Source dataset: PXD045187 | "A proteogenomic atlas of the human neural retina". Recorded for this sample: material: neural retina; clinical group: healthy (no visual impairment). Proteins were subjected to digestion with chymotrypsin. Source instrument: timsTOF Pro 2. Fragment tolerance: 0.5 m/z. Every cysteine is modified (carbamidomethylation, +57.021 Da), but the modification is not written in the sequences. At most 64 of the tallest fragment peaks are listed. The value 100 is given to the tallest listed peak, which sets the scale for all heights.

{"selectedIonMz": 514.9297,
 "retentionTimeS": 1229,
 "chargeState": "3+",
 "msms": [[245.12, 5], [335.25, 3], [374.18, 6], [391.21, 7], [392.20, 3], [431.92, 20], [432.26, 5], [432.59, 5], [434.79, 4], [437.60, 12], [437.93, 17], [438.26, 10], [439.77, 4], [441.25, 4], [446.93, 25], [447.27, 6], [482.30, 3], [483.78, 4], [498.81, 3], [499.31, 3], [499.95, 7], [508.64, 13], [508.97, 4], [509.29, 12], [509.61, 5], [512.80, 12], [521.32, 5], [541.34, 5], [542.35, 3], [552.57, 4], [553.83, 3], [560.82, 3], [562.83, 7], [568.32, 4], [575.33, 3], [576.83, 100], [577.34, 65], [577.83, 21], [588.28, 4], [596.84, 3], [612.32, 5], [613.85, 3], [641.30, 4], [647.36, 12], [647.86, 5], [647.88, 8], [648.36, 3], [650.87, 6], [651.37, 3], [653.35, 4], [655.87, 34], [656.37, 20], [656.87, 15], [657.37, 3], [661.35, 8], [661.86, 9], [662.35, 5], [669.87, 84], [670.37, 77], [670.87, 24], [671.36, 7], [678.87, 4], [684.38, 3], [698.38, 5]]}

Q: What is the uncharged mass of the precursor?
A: That works out to 1541.767 Da: (m/z − 1.00728) × 3.

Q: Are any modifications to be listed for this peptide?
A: The answer is no.

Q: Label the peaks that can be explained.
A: y_2 391.21 | b_4 541.34 | b_8 2+ 512.80 | b_9 2+ 576.83 | b_10 2+ 669.87 | b_10 3+ 446.93 | precursor-H2O 3+ 509.29

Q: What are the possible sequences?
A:
  RIRDKPEEQWW | 99%

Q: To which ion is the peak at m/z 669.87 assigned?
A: You are looking at b_10 2+ at m/z 669.87, which corresponds to the first 10 residues (RIRDKPEEQW), charge 2+.

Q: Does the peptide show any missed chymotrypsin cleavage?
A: After W10; 1 in total.